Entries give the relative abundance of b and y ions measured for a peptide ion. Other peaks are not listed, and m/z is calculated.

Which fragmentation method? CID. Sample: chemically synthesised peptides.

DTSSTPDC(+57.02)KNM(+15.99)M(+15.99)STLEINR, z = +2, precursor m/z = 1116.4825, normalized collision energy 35
402.246 | 22% (y_3)
531.289 | 22% (y_4)
644.373 | 11% (y_5)
745.420 | 11% (y_6)
764.849 | 56% (y_12++)
832.452 | 22% (y_7)
870.889 | 100% (y_14++)
921.413 | 22% (y_15++)
979.488 | 11% (y_8)
1008.445 | 22% (y_17++)
1058.969 | 78% (y_18++)
1240.566 | 33% (y_10)
1400.513 | 11% (b_12)
1528.692 | 44% (y_12)
1740.771 | 22% (y_14)

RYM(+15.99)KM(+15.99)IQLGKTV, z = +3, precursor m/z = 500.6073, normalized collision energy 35
219.134 | 12% (y_2)
404.250 | 8% (y_4)
428.214 | 12% (b_6++)
467.207 | 40% (b_3)
492.244 | 12% (b_7++)
517.334 | 16% (y_5)
548.786 | 8% (b_8++)
577.296 | 8% (b_9++)
595.302 | 12% (b_4)
641.344 | 100% (b_10++)
645.393 | 4% (y_6)
691.868 | 12% (b_11++)
758.477 | 8% (y_7)

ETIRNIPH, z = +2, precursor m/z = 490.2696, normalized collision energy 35
156.077 | 8% (y_1)
253.130 | 51% (y_2)
364.208 | 6% (b_6++)
366.214 | 1% (y_3)
375.224 | 3% (y_6++)
412.735 | 11% (b_7++)
425.748 | 15% (y_7++)
480.257 | 2% (y_4)
500.283 | 2% (b_4)
614.326 | 6% (b_5)
636.358 | 3% (y_5)
727.410 | 100% (b_6)
749.442 | 3% (y_6)
824.462 | 6% (b_7)

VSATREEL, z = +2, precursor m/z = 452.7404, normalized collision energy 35
132.102 | 5% (y_1)
187.108 | 32% (b_2)
258.145 | 2% (b_3)
261.145 | 3% (y_2)
322.672 | 1% (b_6++)
359.193 | 6% (b_4)
359.690 | 10% (y_6++)
387.193 | 47% (b_7++)
390.187 | 4% (y_3)
403.206 | 8% (y_7++)
515.294 | 7% (b_5)
546.288 | 9% (y_4)
644.336 | 12% (b_6)
647.336 | 26% (y_5)
718.373 | 100% (y_6)
773.379 | 33% (b_7)
805.405 | 36% (y_7)